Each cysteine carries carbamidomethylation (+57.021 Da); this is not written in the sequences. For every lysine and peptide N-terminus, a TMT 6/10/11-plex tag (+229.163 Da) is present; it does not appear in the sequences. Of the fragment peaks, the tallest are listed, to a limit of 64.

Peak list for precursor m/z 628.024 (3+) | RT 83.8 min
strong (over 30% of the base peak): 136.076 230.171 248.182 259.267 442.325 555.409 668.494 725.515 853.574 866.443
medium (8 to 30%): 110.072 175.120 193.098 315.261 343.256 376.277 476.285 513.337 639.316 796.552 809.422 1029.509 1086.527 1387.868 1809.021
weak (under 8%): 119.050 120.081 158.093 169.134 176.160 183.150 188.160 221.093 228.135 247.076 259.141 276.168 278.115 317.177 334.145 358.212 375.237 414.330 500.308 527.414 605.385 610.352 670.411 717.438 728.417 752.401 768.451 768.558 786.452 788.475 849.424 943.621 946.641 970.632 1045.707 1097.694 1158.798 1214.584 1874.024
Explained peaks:
Imm-Y: 136.076
y(1)-NH3: 158.093
y(1): 175.120
internal GY-CO: 193.098
internal GY: 221.093
internal GGL: 228.135
tag ion: 230.171
y(2)-NH3: 259.141
y(2): 276.168
internal GYG: 278.115
a(1): 315.261
internal GLM(diox): 334.145
b(1): 343.256
y(3)-NH3: 358.212
y(3): 375.237
a(2): 414.330
b(2): 442.325
y(4): 476.285
a(3): 527.414
b(3): 555.409
y(5): 639.316
b(4): 668.494
b(5): 725.515
y(6): 752.401
a(6): 768.558
b(6): 796.552
y(7): 809.422
y(8)-NH3: 849.424
b(7): 853.574
y(8): 866.443
y(9): 1029.509
y(10): 1086.527
y(12): 1214.584
Ranking:
1. IVILGAGYGGLM(diox)TVTR - 0.90
Share of listed intensity explained: 66%
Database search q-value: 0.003
Protein's organism: Bacillus subtilis

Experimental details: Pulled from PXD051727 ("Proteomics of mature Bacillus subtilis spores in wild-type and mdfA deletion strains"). The sample material stems from Bacillus subtilis PY79. Protease used: trypsin. Spectra from Orbitrap Fusion.